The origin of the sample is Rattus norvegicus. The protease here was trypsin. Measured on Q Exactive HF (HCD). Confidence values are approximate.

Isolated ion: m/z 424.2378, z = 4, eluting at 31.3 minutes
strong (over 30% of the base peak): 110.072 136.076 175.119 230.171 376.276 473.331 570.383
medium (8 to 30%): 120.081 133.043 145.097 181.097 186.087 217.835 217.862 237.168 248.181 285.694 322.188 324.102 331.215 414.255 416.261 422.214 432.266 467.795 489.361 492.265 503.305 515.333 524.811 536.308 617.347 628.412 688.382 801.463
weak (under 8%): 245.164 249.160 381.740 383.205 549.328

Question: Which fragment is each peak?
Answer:
  376.276 y(1)+
  473.331 y(2)+
  237.168 y(2)++
  570.383 y(3)+
  285.694 y(3)++
  331.215 b(1)+
  432.266 b(2)+
  503.305 b(3)+
  617.347 b(4)+
  688.382 b(5)+
  801.463 b(6)+
  414.255 b(2)-H2O+
  186.087 int AN
  324.102 int YC[+57.0215]
  133.043 immonium C(cam)
  136.076 immonium Y
  230.171 intact tag

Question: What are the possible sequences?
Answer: [+229.1629]-TTANAIYC[+57.0215]PPK[+229.1629] (90%)

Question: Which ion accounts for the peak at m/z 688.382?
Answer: Peak at m/z 688.382, assigned b(5)+: the first 5 residues (TTANA), charge 1+.